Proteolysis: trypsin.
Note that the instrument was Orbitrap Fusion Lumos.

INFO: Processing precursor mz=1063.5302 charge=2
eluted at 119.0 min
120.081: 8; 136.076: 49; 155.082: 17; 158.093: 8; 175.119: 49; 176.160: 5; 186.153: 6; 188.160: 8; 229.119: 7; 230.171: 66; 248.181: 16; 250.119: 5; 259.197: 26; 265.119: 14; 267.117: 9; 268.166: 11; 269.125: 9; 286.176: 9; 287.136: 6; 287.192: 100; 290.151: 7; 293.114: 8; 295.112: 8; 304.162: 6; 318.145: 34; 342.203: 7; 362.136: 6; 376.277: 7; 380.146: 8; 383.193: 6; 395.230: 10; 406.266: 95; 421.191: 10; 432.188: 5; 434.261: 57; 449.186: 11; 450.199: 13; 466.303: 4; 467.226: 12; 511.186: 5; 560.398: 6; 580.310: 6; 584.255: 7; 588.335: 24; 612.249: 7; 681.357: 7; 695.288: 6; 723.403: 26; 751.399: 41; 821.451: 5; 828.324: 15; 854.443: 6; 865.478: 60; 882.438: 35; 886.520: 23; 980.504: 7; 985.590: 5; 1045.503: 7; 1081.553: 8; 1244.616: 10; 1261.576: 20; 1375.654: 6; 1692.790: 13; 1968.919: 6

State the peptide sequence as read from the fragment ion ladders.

Charge 2+ and m/z 1063.5302 put the neutral mass of the precursor at 2125.046 Da.

Reading the y ions from the C-terminus, with water plus a proton (19.018) as the start:
y1 175.119: +156.101 = R
y2 304.162: +129.043 = E
y3 467.226: +163.064 = Y
y4 580.310: +113.084 = L/I
y5 681.357: +101.047 = T
y7 865.478: +184.121 = perhaps A + L/I (order unknown)
y8 980.504: +115.026 = D
y9 1081.553: +101.049 = T
y10 1244.616: +163.063 = Y
y11 1375.654: +131.038 = M
y(n) 1692.790: +317.136 = perhaps M + W (order unknown)
MH+ minus the last y ion: 433.26 = perhaps F + G, after taking off the terminal +229.16 (order unknown)

Reading the b ions from the N-terminus, with a proton (1.007) as the start:
b1 287.192: +286.185 = G with the terminal +229.16
b2 434.261: +147.069 = F
b4 588.335: +154.074 = perhaps G + P (order unknown)
b5 751.399: +163.064 = Y
b6 882.438: +131.039 = M
b7 1045.503: +163.065 = Y
b9 1261.576: +216.073 = perhaps D + T, or E + S (order unknown)

The steps fix [TMT6plex]-GF(154.074 Da)YMYTD(184.121 Da)TLYER, where a mass stands for residues that they leave open. L = Leu or Ile.

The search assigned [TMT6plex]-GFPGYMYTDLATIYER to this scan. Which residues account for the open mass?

154.074: PG, 154.074 by calculation
184.121: LA, 184.121 by calculation
Its calculated mass is 2125.039 Da, and the precursor gives 2125.046.

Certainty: 0.99
Ions assigned:
287.192: b1
406.266: a2
230.171: whole tag
865.478: y7
434.261: b2
175.119: y1
136.076: imm. Y
751.399: b5
882.438: b6
318.145: int(PGY)
723.403: a5
259.197: a1
588.335: b4
1261.576: b9
155.082: int(PG)
265.119: int(YT)
450.199: y3-NH3
1692.790: y14
467.226: y3
268.166: int(LAT-H2O)
449.186: int(PGYM)
1244.616: y10
286.176: int(LAT)
267.117: int(YM-CO)
295.112: int(YM)
120.081: imm. F
293.114: int(YE)
1081.553: y9
380.146: int(YTD)
158.093: y1-NH3
612.249: int(PGYMY)
980.504: y8
1045.503: b7
229.119: int(DL)
681.357: y5
287.136: y2-NH3
1375.654: y11
580.310: y4
854.443: a6
304.162: y2
362.136: int(YTD-H2O)
511.186: int(MYTD)